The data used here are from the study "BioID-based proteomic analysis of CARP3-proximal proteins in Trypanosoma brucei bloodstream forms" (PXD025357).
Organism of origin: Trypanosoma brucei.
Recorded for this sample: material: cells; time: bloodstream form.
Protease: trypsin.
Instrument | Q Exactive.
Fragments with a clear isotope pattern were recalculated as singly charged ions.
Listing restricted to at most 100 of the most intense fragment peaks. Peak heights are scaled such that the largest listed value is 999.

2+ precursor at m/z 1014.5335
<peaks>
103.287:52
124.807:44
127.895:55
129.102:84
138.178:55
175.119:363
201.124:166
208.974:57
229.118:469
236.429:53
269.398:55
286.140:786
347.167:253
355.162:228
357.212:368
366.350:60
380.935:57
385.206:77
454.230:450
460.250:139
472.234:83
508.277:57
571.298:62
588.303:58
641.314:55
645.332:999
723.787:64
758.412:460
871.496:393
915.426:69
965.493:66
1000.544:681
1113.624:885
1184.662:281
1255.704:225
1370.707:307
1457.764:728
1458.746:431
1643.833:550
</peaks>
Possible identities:
* VEGVSVSDAALELLGQIGDR, 99%
Calculated mass: 2027.0535 Da
Share of listed intensity explained: 86%
Source protein: RuvB-like helicase (Tb04.2L9.390, Q581V4)
Residues: 383-402
Measured neutral mass: 2027.052 Da
Marked peaks:
- 175.119: y1
- 347.167: y3
- 460.250: y4
- 588.303: y5
- 645.332: y6
- 758.412: y7
- 871.496: y8
- 1000.544: y9
- 1113.624: y10
- 1184.662: y11
- 1255.704: y12
- 1370.707: y13
- 1457.764: y14
- 1643.833: y16
- 229.118: b2
- 286.140: b3
- 385.206: b4
- 472.234: b5
- 571.298: b6
- 915.426: b10
- 454.230: b5-H2O
- 201.124: a2
- 357.212: a4